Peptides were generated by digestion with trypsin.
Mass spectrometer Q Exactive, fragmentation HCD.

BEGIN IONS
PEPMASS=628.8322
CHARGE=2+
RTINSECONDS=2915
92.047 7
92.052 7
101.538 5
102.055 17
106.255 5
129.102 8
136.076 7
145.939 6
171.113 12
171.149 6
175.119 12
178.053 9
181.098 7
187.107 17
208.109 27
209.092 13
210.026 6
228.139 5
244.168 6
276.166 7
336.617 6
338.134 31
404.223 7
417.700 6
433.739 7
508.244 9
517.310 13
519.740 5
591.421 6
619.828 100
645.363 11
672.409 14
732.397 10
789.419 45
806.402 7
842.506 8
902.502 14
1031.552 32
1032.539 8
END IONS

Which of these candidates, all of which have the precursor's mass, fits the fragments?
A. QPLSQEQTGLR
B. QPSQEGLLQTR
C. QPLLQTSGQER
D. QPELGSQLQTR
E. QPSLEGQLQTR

D - QPELGSQLQTR. Matched b and y ions: 2 for A, 5 for B, 2 for C, 9 for D and 6 for E.

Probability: 99%
Peaks accounted for:
* 102.055 = imm E
* 171.113 = int(LG)
* 175.119 = y1
* 208.109 = b2-H2O
* 209.092 = b2-NH3
* 276.166 = y2
* 338.134 = b3-NH3
* 404.223 = y3
* 508.244 = b5-NH3
* 517.310 = y4
* 619.828 = p-H2O++
* 645.363 = y5
* 732.397 = y6
* 789.419 = y7
* 902.502 = y8
* 1031.552 = y9